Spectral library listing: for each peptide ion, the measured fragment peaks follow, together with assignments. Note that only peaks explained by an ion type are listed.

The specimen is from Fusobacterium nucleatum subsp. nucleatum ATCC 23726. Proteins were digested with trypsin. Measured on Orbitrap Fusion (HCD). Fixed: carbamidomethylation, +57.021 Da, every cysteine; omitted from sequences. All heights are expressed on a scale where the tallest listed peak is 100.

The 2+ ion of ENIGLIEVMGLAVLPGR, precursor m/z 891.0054
- m=157.13 i=6 (LA-CO internal)
- m=171.11 i=8 (IG internal)
- m=175.12 i=18 (y1)
- m=185.13 i=17 (LA internal)
- m=185.17 i=10 (VL-CO internal)
- m=200.14 i=7 (NI-CO internal)
- m=201.12 i=8 (EV-CO internal)
- m=213.16 i=6 (VL internal)
- m=216.10 i=9 (a2)
- m=226.08 i=25 (b2-H2O)
- m=228.13 i=11 (NI internal)
- m=229.12 i=6 (EV internal)
- m=242.15 i=7 (GLA internal)
- m=243.13 i=10 (IE internal)
- m=244.09 i=49 (b2)
- m=284.20 i=20 (IGL internal)
- m=285.16 i=9 (NIG internal)
- m=312.17 i=18 (y3-NH3)
- m=329.19 i=77 (y3)
- m=339.17 i=19 (b3-H2O)
- m=342.20 i=8 (IEV internal)
- m=357.18 i=14 (b3)
- m=396.19 i=35 (b4-H2O)
- m=397.17 i=10 (b4-NH3)
- m=413.24 i=6 (GLIE internal)
- m=414.20 i=19 (b4)
- m=425.25 i=8 (y4-NH3)
- m=442.28 i=40 (y4)
- m=499.29 i=11 (a5)
- m=509.27 i=12 (b5-H2O)
- m=510.26 i=13 (b5-NH3)
- m=527.28 i=15 (b5)
- m=541.35 i=14 (y5)
- m=612.38 i=29 (y6)
- m=623.34 i=8 (b6-NH3)
- m=725.47 i=10 (y7)
- m=782.49 i=59 (y8)
- m=913.53 i=71 (y9)
- m=1012.60 i=50 (y10)
- m=1123.63 i=10 (y11-H2O)
- m=1141.64 i=100 (y11)
- m=1254.73 i=76 (y12)
- m=1367.81 i=15 (y13)
- m=1424.83 i=37 (y14)
Match confidence: 99%

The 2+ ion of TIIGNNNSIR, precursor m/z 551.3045
- m=143.12 i=4 (IG-CO internal)
- m=158.09 i=1 (y1-NH3)
- m=171.11 i=3 (IG internal)
- m=175.12 i=10 (y1)
- m=187.14 i=100 (a2)
- m=215.14 i=27 (b2)
- m=229.09 i=2 (NN internal)
- m=285.16 i=1 (IGN internal)
- m=288.20 i=2 (y2)
- m=375.24 i=3 (y3)
- m=444.24 i=1 (y8²⁺)
- m=472.25 i=2 (y4-NH3)
- m=489.28 i=5 (y4)
- m=586.30 i=2 (y5-NH3)
- m=603.32 i=6 (y5)
- m=700.34 i=3 (y6-NH3)
- m=717.37 i=10 (y6)
- m=756.38 i=1 (y7-H2O)
- m=757.36 i=7 (y7-NH3)
- m=774.39 i=70 (y7)
- m=869.46 i=2 (y8-H2O)
- m=870.45 i=6 (y8-NH3)
- m=887.47 i=68 (y8)
Match confidence: 99%

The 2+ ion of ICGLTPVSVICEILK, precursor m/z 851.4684
- m=147.11 i=5 (y1)
- m=169.13 i=12 (PV-CO internal)
- m=171.11 i=4 (GL internal)
- m=197.13 i=10 (PV internal)
- m=215.14 i=7 (LT internal)
- m=218.06 i=28 (CG internal)
- m=246.13 i=12 (a2)
- m=254.15 i=6 (GLT-H2O internal)
- m=260.20 i=9 (y2)
- m=266.15 i=8 (PVS-H2O internal)
- m=272.16 i=12 (GLT internal)
- m=274.12 i=43 (b2)
- m=284.16 i=12 (PVS internal)
- m=290.08 i=11 (CE internal)
- m=303.15 i=12 (a3)
- m=331.14 i=100 (b3)
- m=373.28 i=6 (y3)
- m=383.23 i=19 (PVSV internal)
- m=403.17 i=26 (ICE internal)
- m=416.23 i=18 (a4)
- m=432.19 i=16 (CGLT internal)
- m=444.23 i=6 (b4)
- m=496.32 i=15 (PVSVI internal)
- m=502.24 i=4 (VICE internal)
- m=502.33 i=7 (y4)
- m=516.25 i=11 (ICEI internal)
- m=527.27 i=5 (b5-H2O)
- m=545.28 i=4 (b5)
- m=656.35 i=5 (PVSVIC internal)
- m=662.36 i=28 (y5)
- m=775.44 i=20 (y6)
- m=874.51 i=6 (y7)
- m=961.54 i=24 (y8)
- m=1060.61 i=6 (y9)
- m=1157.66 i=66 (y10)
- m=1258.71 i=16 (y11)
- m=1428.82 i=8 (y13)
Match confidence: 99%

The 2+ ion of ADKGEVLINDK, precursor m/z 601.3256
- m=129.10 i=100 (y1-H2O)
- m=130.09 i=13 (y1-NH3)
- m=147.11 i=26 (y1)
- m=159.08 i=17 (a2)
- m=187.07 i=8 (b2)
- m=244.13 i=20 (y2-H2O)
- m=262.14 i=24 (y2)
- m=286.14 i=19 (GEV internal)
- m=297.16 i=8 (b3-H2O)
- m=315.17 i=6 (b3)
- m=343.16 i=5 (IND internal)
- m=354.18 i=6 (b4-H2O)
- m=359.16 i=15 (y3-NH3)
- m=372.19 i=6 (b4)
- m=376.18 i=43 (y3)
- m=399.22 i=16 (GEVL internal)
- m=414.24 i=6 (KGEV internal)
- m=489.27 i=25 (y4)
- m=499.78 i=7 (y9-NH3²⁺)
- m=501.23 i=9 (b5)
- m=508.29 i=16 (y9²⁺)
- m=701.42 i=15 (y6)
- m=713.39 i=7 (b7)
- m=830.46 i=8 (y7)
- m=887.48 i=42 (y8)
Match confidence: 99%

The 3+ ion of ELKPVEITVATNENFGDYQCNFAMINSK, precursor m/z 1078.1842
- m=169.13 i=11 (PV-CO internal)
- m=173.13 i=13 (TV-CO internal)
- m=183.11 i=10 (TV-H2O internal)
- m=197.13 i=21 (PV internal)
- m=200.14 i=12 (IN-CO internal)
- m=201.12 i=18 (TV internal)
- m=215.14 i=21 (a2)
- m=216.10 i=11 (TN internal)
- m=216.13 i=11 (y2-H2O)
- m=228.13 i=13 (IN internal)
- m=229.12 i=13 (VE internal)
- m=234.15 i=42 (y2)
- m=243.13 i=13 (b2)
- m=244.09 i=17 (NE internal)
- m=262.12 i=11 (NF internal)
- m=292.13 i=16 (YQ internal)
- m=326.17 i=48 (PVE internal)
- m=331.16 i=20 (y3-NH3)
- m=342.20 i=11 (VEI internal)
- m=348.19 i=100 (y3)
- m=439.26 i=30 (PVEI internal)
- m=446.76 i=11 (b8-H2O²⁺)
- m=454.27 i=11 (KPVE internal)
- m=461.27 i=60 (y4)
- m=540.30 i=17 (PVEIT internal)
- m=567.35 i=22 (b5)
- m=592.31 i=59 (y5)
- m=663.35 i=45 (y6)
- m=678.38 i=16 (b6-H2O)
- m=696.39 i=13 (b6)
- m=791.47 i=13 (b7-H2O)
- m=809.48 i=17 (b7)
- m=810.42 i=22 (y7)
- m=892.52 i=22 (b8-H2O)
- m=910.53 i=16 (b8)
- m=924.46 i=22 (y8)
- m=991.58 i=14 (b9-H2O)
- m=1009.59 i=17 (b9)
- m=1080.63 i=12 (b10)
- m=1084.49 i=43 (y9)
- m=1195.53 i=14 (y10-NH3)
- m=1212.56 i=15 (y10)
- m=1375.62 i=16 (y11)
- m=1547.67 i=21 (y13)
Match confidence: 99%

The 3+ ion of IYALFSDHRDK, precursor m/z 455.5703
- m=120.08 i=16 (imm. F)
- m=129.10 i=18 (y1-H2O)
- m=130.09 i=10 (y1-NH3)
- m=136.08 i=100 (imm. Y)
- m=147.11 i=16 (y1)
- m=249.16 i=15 (a2)
- m=348.19 i=3 (b3)
- m=379.18 i=3 (y6²⁺)
- m=452.72 i=5 (y7²⁺)
- m=538.27 i=3 (y4-NH3)
- m=555.30 i=30 (y4)
- m=670.33 i=4 (y5)
- m=739.35 i=3 (y6-H2O)
- m=757.36 i=14 (y6)
- m=904.43 i=13 (y7)
- m=1017.51 i=3 (y8)
Match confidence: 98%